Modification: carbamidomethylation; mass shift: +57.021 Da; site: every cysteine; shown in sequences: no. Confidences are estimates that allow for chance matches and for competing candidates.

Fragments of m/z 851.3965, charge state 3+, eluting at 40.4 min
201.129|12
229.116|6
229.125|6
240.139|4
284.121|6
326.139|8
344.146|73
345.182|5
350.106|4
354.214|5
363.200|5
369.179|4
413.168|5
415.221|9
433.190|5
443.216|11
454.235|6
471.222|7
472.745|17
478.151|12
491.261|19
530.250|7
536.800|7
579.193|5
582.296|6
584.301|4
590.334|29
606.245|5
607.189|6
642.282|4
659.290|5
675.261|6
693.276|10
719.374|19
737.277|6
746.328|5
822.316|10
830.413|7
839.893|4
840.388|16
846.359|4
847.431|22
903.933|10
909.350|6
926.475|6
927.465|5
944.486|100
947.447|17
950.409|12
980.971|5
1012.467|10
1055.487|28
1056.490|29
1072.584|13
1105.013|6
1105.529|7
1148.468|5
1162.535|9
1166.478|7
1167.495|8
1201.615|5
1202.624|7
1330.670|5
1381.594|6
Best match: DLDVSESKGCMEEKPQEVQTSR - 99%
Modified residues: only the fixed ones; Elemental formula: C102H170N30O42S2; Intensity explained: 67%; Bond coverage: 16 of 21; Protein: NAD-dependent protein deacetylase sirtuin-1 (SIRT1, Q96EB6); Position in protein: 565-586; Organism: Homo sapiens; Observed mass: 2551.168 Da; Order not fixed by the main ion series: D1-L2, G9-M11, T20-R22
Matched peaks:
201.129|12 "n/a"
229.116|6 "b2"
229.125|6 "n/a"
240.139|4 "n/a"
284.121|6 "n/a"
326.139|8 "b3-H2O"
344.146|73 "b3"
345.182|5 "n/a"
350.106|4 "n/a"
354.214|5 "internal KPQ"
363.200|5 "y3"
369.179|4 "n/a"
413.168|5 "n/a"
415.221|9 "y7-H2O²⁺"
433.190|5 "internal SKGC"
443.216|11 "b4"
454.235|6 "internal PQEV"
471.222|7 "n/a"
472.745|17 "y8²⁺"
478.151|12 "n/a"
491.261|19 "y4"
530.250|7 "b5"
536.800|7 "y9²⁺"
579.193|5 "n/a"
582.296|6 "internal PQEVQ"
584.301|4 "n/a"
590.334|29 "y5"
606.245|5 "n/a"
607.189|6 "n/a"
642.282|4 "n/a"
659.290|5 "b6"
675.261|6 "n/a"
693.276|10 "n/a"
719.374|19 "y6"
737.277|6 "n/a"
746.328|5 "b7"
822.316|10 "n/a"
830.413|7 "y7-NH3"
839.893|4 "y14²⁺"
840.388|16 "n/a"
846.359|4 "n/a"
847.431|22 "y7"
903.933|10 "y15²⁺"
909.350|6 "n/a"
926.475|6 "y8-H2O"
927.465|5 "y8-NH3"
944.486|100 "y8"
947.447|17 "y16²⁺"
950.409|12 "n/a"
980.971|5 "n/a"
1012.467|10 "n/a"
1055.487|28 "y18²⁺"
1056.490|29 "n/a"
1072.584|13 "y9"
1105.013|6 "y19²⁺"
1105.529|7 "n/a"
1148.468|5 "n/a"
1162.535|9 "y20²⁺"
1166.478|7 "n/a"
1167.495|8 "n/a"
1201.615|5 "y10"
1202.624|7 "y10 M+1"
1330.670|5 "y11"
1381.594|6 "n/a"

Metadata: Sample species: Homo sapiens. Digest: trypsin.